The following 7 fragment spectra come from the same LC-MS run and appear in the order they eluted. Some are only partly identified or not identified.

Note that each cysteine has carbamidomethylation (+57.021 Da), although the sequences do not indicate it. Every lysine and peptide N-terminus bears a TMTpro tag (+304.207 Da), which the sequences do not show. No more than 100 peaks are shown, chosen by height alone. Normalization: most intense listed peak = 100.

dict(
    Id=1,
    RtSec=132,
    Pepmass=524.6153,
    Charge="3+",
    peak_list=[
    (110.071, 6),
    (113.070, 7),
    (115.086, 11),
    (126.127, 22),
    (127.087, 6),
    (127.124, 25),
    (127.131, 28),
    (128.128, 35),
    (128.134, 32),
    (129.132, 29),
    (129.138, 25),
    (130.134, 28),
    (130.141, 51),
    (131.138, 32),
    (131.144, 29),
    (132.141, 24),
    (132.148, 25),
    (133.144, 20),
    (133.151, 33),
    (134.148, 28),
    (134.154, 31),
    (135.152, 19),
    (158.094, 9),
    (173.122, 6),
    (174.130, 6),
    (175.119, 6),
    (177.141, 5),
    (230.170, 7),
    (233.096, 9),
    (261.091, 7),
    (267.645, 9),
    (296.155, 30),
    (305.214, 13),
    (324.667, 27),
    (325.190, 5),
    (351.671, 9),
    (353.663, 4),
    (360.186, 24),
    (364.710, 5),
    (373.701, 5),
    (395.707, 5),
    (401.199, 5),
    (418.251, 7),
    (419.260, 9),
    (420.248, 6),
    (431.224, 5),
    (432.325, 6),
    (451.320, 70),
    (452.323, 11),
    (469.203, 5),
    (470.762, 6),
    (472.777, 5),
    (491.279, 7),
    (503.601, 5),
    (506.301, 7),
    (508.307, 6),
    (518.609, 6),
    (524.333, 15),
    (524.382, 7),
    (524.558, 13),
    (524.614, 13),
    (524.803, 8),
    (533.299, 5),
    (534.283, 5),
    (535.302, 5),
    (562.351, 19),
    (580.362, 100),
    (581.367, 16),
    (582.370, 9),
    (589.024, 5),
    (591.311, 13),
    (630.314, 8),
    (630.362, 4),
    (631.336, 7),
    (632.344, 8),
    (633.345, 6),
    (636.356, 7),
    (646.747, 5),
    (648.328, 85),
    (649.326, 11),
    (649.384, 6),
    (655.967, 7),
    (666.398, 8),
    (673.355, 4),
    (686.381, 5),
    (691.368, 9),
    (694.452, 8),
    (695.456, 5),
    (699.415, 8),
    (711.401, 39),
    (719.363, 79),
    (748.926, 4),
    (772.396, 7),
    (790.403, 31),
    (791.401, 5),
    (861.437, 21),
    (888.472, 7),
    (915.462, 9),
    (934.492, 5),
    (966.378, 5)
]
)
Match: NN(deam)GGAAAMEK - 85% / N(deam)NGGAAAMEK - 10%
The doubt is over which residue is modified.
Species: Homo sapiens; Measured neutral mass: 1570.824 Da
Identified fragments for the leading candidate: 580.362 y2, 648.328 b4, 719.363 b5, 451.320 y1, 130.141 reporter ion, 711.401 y3, 128.128 reporter ion, 133.151 reporter ion, 128.134 reporter ion, 131.138 reporter ion, 134.154 reporter ion, 790.403 b6, 131.144 reporter ion, 129.132 reporter ion, 127.131 reporter ion, 134.148 reporter ion, 130.134 reporter ion, 129.138 reporter ion, 132.148 reporter ion, 127.124 reporter ion, 132.141 reporter ion, 126.127 reporter ion, 861.437 b7, 133.144 reporter ion, 135.152 reporter ion, 562.351 y2-H2O, 581.367 y2 isotope, 305.214 cleaved tag, 524.614 precursor^3, 591.311 b3, 649.326 b4 isotope, 452.323 y1 isotope, 582.370 y2 2nd isotope, 233.096 internal ME-CO, 691.368 a5, 419.260 b1, 630.314 b4-H2O, 491.279 y7^2, 261.091 internal ME, 772.396 b6-H2O, 518.609 precursor-H2O^3, 534.283 b2, 791.401 b6 isotope

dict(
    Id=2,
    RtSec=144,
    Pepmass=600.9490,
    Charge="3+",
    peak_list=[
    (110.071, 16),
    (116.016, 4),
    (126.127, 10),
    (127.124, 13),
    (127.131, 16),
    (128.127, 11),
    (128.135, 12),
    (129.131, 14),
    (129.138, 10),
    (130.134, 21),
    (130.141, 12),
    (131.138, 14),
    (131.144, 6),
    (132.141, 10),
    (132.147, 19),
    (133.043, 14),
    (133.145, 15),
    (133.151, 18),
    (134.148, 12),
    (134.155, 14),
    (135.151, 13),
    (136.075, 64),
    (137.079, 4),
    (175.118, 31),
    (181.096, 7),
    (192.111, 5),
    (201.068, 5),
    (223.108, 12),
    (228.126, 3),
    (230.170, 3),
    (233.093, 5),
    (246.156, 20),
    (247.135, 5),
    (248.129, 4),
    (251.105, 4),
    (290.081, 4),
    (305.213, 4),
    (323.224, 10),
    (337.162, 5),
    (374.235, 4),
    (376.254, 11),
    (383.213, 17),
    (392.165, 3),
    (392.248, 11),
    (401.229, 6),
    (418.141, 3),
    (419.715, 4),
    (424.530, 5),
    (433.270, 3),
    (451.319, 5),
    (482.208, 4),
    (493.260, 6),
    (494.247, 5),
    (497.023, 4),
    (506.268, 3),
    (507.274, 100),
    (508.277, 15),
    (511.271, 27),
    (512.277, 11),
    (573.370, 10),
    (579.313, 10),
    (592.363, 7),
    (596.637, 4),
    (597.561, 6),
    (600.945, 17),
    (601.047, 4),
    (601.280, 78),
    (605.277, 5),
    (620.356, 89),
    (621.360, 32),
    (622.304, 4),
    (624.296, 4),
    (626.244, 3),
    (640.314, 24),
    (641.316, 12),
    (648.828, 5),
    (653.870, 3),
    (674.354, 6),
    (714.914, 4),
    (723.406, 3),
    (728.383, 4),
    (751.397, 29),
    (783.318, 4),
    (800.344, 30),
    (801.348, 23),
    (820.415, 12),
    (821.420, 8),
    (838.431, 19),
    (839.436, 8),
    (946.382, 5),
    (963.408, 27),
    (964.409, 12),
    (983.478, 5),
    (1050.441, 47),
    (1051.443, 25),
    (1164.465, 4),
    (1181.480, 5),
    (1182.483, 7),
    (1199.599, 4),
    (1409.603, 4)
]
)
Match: SDLMSYCEQHAR - 99%
Species: Homo sapiens; Measured neutral mass: 1799.825 Da; Specificity: one end was not made by the enzyme
Identified fragments: 507.274 b2, 620.356 b3, 136.075 Y immonium, 1050.441 y8, 621.360 b3 isotope, 175.118 y1, 800.344 y6, 751.397 b4, 511.271 y4, 963.408 y7, 1051.443 y8 isotope, 640.314 y5, 801.348 y6 isotope, 130.134 reporter ion, 246.156 y2, 132.147 reporter ion, 838.431 b5, 133.151 reporter ion, 600.945 precursor^3, 383.213 y3, 110.071 H immonium, 127.131 reporter ion, 508.277 b2 isotope, 133.145 reporter ion, 133.043 C(cam) immonium, 131.138 reporter ion, 134.155 reporter ion, 129.131 reporter ion, 135.151 reporter ion, 127.124 reporter ion, 128.135 reporter ion, 130.141 reporter ion, 964.409 y7 isotope, 641.316 y5 isotope, 134.148 reporter ion, 820.415 b5-H2O, 392.248 b1, 128.127 reporter ion, 512.277 y4 isotope, 126.127 reporter ion, 129.138 reporter ion, 132.141 reporter ion, 821.420 b5-H2O isotope, 839.436 b5 isotope, 592.363 a3, 131.144 reporter ion, 493.260 y4-H2O, 192.111 y3^2, 494.247 y4-NH3, 946.382 y7-NH3, 983.478 b6-H2O, 337.162 internal QHA, 1181.480 y9, 305.213 cleaved tag, 783.318 y6-NH3, 1409.603 y11, 137.079 Y immonium isotope, 482.208 y7^2, 622.304 y5-H2O, 290.081 internal CE, 1164.465 y9-NH3, 723.406 a4, 392.165 y6-NH3^2, 418.141 internal CEQ

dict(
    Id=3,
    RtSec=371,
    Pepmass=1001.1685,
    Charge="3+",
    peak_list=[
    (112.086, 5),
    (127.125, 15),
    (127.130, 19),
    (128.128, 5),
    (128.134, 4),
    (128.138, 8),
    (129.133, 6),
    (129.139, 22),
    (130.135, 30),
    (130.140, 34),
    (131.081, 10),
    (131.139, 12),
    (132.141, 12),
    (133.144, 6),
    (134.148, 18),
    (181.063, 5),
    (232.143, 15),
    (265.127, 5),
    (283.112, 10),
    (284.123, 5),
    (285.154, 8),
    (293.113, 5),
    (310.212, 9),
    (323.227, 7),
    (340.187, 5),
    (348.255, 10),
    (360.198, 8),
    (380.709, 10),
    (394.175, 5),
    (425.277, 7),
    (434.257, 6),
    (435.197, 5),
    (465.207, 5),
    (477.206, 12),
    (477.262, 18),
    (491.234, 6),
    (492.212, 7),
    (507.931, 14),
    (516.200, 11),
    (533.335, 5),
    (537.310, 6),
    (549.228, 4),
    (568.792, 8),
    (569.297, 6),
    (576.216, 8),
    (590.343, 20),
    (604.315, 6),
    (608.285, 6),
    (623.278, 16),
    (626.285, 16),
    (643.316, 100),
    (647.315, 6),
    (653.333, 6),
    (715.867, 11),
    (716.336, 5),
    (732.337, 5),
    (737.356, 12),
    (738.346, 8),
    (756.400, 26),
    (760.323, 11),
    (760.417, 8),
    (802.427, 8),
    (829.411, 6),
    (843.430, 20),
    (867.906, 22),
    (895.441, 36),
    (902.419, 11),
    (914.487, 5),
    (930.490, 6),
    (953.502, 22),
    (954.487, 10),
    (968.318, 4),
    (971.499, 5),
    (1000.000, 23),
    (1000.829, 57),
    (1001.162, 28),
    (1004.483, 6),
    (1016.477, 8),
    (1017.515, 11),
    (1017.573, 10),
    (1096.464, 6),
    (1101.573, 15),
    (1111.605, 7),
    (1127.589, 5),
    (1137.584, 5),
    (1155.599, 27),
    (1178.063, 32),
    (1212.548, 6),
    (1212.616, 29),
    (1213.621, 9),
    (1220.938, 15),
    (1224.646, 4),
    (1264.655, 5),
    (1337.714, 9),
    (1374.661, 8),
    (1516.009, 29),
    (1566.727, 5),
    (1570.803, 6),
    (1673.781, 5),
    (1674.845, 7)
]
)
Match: GDIGP(ox)P(ox)GPQGP(ox)P(ox)GPQGPNGLSIPGEQGR - 50% / GDIGP(ox)P(ox)GPQGPP(ox)GP(ox)QGPNGLSIPGEQGR - 10% / GDIGP(ox)PGP(ox)QGP(ox)P(ox)GPQGPNGLSIPGEQGR - 5% / other - 35%
The doubt is over which residue is modified.
Measured neutral mass: 3000.484 Da
Identified fragments for the leading candidate: 643.316 y6, 895.441 y18^2, 130.140 reporter ion, 1178.063 y24^2, 130.135 reporter ion, 1212.616 b10, 1001.162 precursor^3, 1155.599 b9, 756.400 y7, 129.139 reporter ion, 590.343 b3, 843.430 y8, 127.130 reporter ion, 134.148 reporter ion, 477.262 b2, 626.285 y6-NH3, 127.125 reporter ion, 232.143 y2, 131.139 reporter ion, 132.141 reporter ion, 1213.621 b10 isotope, 360.198 y3, 285.154 internal NGL, 128.138 reporter ion, 760.417 b5, 930.490 b7, 129.133 reporter ion, 133.144 reporter ion, 604.315 y12-NH3^2, 128.128 reporter ion, 112.086 R-NH3 immonium, 265.127 y5-NH3^2, 284.123 internal GP(ox)P(ox), 1137.584 b9-H2O, 1127.589 y11, 128.134 reporter ion, 1224.646 y12

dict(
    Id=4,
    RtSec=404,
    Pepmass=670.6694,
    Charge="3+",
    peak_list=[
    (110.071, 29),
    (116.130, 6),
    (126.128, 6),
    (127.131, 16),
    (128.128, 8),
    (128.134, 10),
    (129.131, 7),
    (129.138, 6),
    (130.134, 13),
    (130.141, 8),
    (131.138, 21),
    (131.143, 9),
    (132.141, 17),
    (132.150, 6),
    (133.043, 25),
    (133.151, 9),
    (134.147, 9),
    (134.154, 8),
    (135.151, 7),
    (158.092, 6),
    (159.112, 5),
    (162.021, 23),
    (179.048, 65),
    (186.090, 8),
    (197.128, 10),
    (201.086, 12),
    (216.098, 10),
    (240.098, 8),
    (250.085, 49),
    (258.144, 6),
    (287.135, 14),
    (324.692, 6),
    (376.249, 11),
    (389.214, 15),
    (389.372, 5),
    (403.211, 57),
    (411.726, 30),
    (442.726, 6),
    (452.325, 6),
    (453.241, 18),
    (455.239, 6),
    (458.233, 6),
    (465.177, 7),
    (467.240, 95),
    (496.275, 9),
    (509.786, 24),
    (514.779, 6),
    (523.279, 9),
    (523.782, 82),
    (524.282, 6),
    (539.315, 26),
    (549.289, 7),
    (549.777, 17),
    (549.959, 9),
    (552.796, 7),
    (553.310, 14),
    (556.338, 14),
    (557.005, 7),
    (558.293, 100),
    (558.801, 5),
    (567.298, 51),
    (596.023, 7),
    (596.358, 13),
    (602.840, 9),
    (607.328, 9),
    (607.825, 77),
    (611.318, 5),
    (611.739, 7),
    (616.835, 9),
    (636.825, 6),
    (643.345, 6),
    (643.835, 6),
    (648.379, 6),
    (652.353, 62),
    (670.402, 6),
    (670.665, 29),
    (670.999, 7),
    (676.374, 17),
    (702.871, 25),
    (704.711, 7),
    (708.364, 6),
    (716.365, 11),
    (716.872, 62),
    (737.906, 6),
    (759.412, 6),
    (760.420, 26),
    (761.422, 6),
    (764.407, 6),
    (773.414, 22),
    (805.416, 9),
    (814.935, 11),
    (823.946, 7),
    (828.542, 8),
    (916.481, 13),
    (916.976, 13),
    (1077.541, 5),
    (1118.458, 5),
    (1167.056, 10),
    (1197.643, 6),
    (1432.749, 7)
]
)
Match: AYHEQLSVAEITNAC - 99%
Measured neutral mass: 2008.986 Da; Specificity: one end was not made by the enzyme
Identified fragments: 558.293 b7-H2O^2, 467.240 b5^2, 523.782 b6^2, 607.825 b8-H2O^2, 179.048 y1, 652.353 b9^2, 716.872 b10^2, 403.211 b4^2, 567.298 b7^2, 250.085 y2, 670.665 precursor^3, 110.071 H immonium, 539.315 b2, 133.043 C(cam) immonium, 773.414 b11^2, 131.138 reporter ion, 676.374 b3, 132.141 reporter ion, 127.131 reporter ion, 287.135 internal TNA, 916.481 b14^2, 916.976 b14^2 isotope, 130.134 reporter ion, 201.086 internal AE, 814.935 b12-H2O^2, 376.249 b1, 128.134 reporter ion, 216.098 internal TN, 134.147 reporter ion, 616.835 b8^2, 133.151 reporter ion, 131.143 reporter ion, 805.416 b4, 130.141 reporter ion, 134.154 reporter ion, 128.128 reporter ion, 135.151 reporter ion, 1432.749 b10, 670.999 precursor^3 isotope, 129.131 reporter ion, 465.177 y4, 823.946 b12^2, 129.138 reporter ion, 458.233 b5-H2O^2, 708.364 b10-NH3^2, 258.144 internal SVA, 132.150 reporter ion, 764.407 b11-H2O^2, 524.282 b6^2 isotope, 648.379 a3, 514.779 b6-H2O^2, 643.835 b9-NH3^2, 643.345 b9-H2O^2, 126.128 reporter ion

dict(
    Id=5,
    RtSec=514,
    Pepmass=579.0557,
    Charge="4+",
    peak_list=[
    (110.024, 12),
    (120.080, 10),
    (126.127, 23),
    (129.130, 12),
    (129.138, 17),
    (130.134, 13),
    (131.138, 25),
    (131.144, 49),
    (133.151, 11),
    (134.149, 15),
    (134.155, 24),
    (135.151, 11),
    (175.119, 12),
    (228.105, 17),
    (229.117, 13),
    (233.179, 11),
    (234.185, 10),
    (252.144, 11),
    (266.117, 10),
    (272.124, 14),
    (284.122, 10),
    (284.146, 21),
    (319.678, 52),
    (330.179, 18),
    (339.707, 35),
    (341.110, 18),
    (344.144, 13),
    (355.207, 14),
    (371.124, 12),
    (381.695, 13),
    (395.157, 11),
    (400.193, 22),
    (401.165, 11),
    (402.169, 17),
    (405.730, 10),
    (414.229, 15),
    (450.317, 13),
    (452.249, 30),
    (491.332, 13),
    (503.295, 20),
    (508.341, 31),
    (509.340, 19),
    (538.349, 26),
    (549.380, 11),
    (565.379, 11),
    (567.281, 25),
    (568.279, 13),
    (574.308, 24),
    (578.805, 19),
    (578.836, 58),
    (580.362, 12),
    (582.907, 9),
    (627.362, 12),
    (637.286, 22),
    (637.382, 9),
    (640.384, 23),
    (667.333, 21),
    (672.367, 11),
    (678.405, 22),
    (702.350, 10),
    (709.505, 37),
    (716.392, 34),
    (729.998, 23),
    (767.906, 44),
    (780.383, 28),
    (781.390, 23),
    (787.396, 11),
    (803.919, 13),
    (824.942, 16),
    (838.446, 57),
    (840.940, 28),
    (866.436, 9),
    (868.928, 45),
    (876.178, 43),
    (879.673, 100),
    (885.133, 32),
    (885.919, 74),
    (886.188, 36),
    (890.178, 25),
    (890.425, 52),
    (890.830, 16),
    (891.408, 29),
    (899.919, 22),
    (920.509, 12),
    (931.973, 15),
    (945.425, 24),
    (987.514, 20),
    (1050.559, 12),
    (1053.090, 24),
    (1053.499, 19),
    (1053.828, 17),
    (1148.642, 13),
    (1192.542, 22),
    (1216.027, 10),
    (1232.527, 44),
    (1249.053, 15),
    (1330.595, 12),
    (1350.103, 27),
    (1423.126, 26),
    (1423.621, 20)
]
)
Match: M(ox)DVNVGDIDIEGPEGK selected as M+1 - 35% / other - 65%
Measured neutral mass: 2312.194 Da (M+1 peak)
Identified fragments: 131.144 reporter ion, 716.392 b4-CH4SO, 508.341 y2, 452.249 b1, 780.383 b4, 131.138 reporter ion, 567.281 b2, 134.155 reporter ion, 574.308 precursor-H2O^4, 126.127 reporter ion, 781.390 b4 isotope, 578.805 precursor^4, 509.340 y2 isotope, 129.138 reporter ion, 134.149 reporter ion, 130.134 reporter ion, 568.279 b2 isotope, 129.130 reporter ion, 920.509 y6, 135.151 reporter ion, 133.151 reporter ion, 637.382 y3

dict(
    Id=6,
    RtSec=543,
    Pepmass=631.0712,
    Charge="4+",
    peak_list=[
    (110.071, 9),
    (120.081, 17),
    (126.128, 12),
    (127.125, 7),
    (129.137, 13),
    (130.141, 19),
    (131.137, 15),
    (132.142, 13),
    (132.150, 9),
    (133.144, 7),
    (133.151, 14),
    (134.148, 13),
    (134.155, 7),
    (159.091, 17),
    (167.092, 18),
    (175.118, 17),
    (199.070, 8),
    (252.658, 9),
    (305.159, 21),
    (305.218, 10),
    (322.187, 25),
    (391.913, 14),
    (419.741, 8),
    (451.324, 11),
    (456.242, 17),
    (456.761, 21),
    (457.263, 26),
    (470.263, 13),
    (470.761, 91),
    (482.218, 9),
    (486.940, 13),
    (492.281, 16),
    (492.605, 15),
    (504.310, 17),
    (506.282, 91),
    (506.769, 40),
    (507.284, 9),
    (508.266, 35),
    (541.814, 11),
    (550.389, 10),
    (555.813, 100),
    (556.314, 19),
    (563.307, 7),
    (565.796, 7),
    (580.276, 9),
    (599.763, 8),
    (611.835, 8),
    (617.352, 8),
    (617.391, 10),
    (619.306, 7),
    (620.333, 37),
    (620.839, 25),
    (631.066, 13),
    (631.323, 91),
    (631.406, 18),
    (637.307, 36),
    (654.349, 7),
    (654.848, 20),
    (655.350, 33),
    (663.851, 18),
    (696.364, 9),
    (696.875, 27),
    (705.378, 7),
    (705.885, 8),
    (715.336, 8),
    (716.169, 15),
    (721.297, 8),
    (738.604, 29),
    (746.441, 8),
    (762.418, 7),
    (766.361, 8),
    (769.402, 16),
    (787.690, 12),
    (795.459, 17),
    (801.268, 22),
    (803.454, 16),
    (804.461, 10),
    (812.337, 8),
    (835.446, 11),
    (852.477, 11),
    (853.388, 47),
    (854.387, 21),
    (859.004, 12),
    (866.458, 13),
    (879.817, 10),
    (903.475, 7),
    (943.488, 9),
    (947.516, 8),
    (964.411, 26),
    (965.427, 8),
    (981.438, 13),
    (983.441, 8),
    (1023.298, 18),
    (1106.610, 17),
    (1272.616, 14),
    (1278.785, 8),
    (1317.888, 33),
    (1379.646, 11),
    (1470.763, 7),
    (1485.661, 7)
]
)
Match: AQLEGHAVQ(deam)STLQSEEWFR - 99%
Species: Homo sapiens; Measured neutral mass: 2520.256 Da
Identified fragments: 555.813 b8^2, 470.761 b6^2, 506.282 b7^2, 853.388 y6, 620.333 b9^2, 637.307 y4, 508.266 y3, 964.411 y7-NH3, 322.187 y2, 620.839 b9^2 isotope, 854.387 y6 isotope, 305.159 y2-NH3, 654.848 b10-H2O^2, 556.314 b8^2 isotope, 130.141 reporter ion, 663.851 b10^2, 159.091 W immonium, 504.310 b2, 120.081 F immonium, 175.118 y1, 803.454 b5, 131.137 reporter ion, 133.151 reporter ion, 129.137 reporter ion, 134.148 reporter ion, 132.142 reporter ion, 981.438 y7, 631.066 precursor^4, 126.128 reporter ion, 617.391 b3, 804.461 b5 isotope, 482.218 y7-H2O^2, 110.071 H immonium, 132.150 reporter ion, 746.441 b4, 127.125 reporter ion, 134.155 reporter ion, 133.144 reporter ion

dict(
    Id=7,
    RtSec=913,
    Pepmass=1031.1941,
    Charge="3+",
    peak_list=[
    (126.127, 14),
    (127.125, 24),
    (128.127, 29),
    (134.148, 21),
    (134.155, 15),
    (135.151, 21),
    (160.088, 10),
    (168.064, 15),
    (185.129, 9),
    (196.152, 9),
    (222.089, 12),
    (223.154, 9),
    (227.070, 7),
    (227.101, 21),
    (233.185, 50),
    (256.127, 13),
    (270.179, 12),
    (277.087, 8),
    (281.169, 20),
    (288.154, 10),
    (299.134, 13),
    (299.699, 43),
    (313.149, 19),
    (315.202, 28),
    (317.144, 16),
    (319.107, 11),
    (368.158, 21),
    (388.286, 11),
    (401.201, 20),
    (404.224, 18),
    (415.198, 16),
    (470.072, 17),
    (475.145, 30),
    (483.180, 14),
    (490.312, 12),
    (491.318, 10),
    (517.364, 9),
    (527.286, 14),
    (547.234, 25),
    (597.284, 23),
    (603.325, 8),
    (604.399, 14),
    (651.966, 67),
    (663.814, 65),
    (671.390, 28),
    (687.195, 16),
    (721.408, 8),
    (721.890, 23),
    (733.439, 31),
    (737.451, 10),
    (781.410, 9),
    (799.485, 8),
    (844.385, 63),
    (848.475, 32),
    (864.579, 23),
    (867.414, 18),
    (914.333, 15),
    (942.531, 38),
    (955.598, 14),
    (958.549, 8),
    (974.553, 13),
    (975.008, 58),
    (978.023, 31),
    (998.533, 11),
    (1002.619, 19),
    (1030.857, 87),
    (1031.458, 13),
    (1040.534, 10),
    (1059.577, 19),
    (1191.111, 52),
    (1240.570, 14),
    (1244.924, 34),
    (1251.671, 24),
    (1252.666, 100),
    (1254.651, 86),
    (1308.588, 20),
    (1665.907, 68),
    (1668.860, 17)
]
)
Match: SVLEDM(ox)EDSVLAVMPPDIAAEAQALR selected as M+1 - 60% / other - 40%
Measured neutral mass: 3090.560 Da (M+1 peak)
Identified fragments: 1252.666 y12 isotope, 1030.857 precursor^3, 1665.907 y16, 975.008 y19-H2O^2, 942.531 y9, 848.475 b5, 733.439 b4, 128.127 reporter ion, 127.125 reporter ion, 1251.671 y12, 135.151 reporter ion, 134.148 reporter ion, 1308.588 b9-H2O, 134.155 reporter ion, 604.399 b3, 126.127 reporter ion, 1040.534 y10-NH3

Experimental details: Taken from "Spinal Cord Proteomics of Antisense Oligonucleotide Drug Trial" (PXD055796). The sample analysed here came from Homo sapiens. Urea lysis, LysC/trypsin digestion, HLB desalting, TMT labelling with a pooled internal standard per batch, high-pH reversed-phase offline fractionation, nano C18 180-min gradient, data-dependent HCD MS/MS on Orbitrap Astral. Digestion: trypsin. Which instrument and fragmentation? Orbitrap Astral and HCD.